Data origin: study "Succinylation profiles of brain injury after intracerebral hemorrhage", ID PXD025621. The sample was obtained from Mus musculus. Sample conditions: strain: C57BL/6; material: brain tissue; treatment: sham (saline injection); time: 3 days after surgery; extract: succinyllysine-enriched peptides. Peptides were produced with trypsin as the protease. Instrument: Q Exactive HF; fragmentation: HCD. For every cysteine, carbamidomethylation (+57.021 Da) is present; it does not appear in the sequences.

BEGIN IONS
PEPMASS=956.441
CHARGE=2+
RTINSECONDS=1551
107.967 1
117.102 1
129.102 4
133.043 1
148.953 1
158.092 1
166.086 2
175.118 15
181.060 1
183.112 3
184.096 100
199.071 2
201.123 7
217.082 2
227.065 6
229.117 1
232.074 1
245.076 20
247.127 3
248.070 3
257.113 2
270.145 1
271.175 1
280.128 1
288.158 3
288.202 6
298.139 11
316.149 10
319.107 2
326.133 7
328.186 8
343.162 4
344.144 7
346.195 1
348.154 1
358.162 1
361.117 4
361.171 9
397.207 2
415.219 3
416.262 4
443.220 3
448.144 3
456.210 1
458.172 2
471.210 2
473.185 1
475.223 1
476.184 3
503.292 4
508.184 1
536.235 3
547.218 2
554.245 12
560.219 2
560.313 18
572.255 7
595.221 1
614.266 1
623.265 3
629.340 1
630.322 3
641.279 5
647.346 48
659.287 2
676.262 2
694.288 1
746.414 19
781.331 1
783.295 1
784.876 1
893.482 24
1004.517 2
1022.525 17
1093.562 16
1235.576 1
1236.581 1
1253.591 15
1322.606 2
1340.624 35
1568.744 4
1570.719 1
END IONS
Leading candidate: EDVK[Succinyl]SCAEFVSGSQLR
P(correct): 99%
Mods: succinylation on K4
Molecular formula: C79H126N22O31S
Theoretical neutral mass: 1910.8680 Da
Matched intensity: 65%
Bond coverage: 14 of 15
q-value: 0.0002
Protein match: ATP synthase peripheral stalk subunit d, mitochondrial (Atp5pd, Q9DCX2)
Protein positions: 96-111
Organism: Mus musculus
Measured neutral mass: 1910.867 Da
Residues the ladder does not order: E1-D2
Peak labels: [(647.346, "y(6)"), (1340.624, "y(12)"), (893.482, "y(8)"), (245.076, "b(2)"), (746.414, "y(7)"), (560.313, "y(5)"), (1022.525, "y(9)"), (1093.562, "y(10)"), (1253.591, "y(11)"), (175.118, "y(1)"), (554.245, "b(4)-18"), (316.149, "a(3)"), (328.186, "internal VK[Succinyl]"), (572.255, "b(4)"), (326.133, "b(3)-18"), (344.144, "b(3)"), (227.065, "b(2)-18"), (288.202, "y(2)"), (641.279, "b(5)-18"), (416.262, "y(3)"), (503.292, "y(4)"), (361.117, "internal CAE"), (1568.744, "y(13)"), (476.184, "internal K[Succinyl]SC"), (415.219, "internal VK[Succinyl]S"), (630.322, "y(6)-17"), (248.070, "internal SC"), (217.082, "a(2)"), (458.172, "internal K[Succinyl]SC-18"), (547.218, "internal K[Succinyl]SCA"), (1322.606, "y(12)-18"), (659.287, "b(5)"), (1004.517, "y(9)-18"), (319.107, "internal SCA"), (397.207, "internal VK[Succinyl]S-18"), (1236.581, "y(11)-18 M+1"), (629.340, "y(6)-18"), (158.092, "y(1)-17"), (133.043, "Imm-C(cam)"), (271.175, "y(2)-17"), (232.074, "internal CA"), (784.876, "y(13)^2"), (508.184, "internal CAEF"), (1235.576, "y(11)-18"), (348.154, "internal AEF")]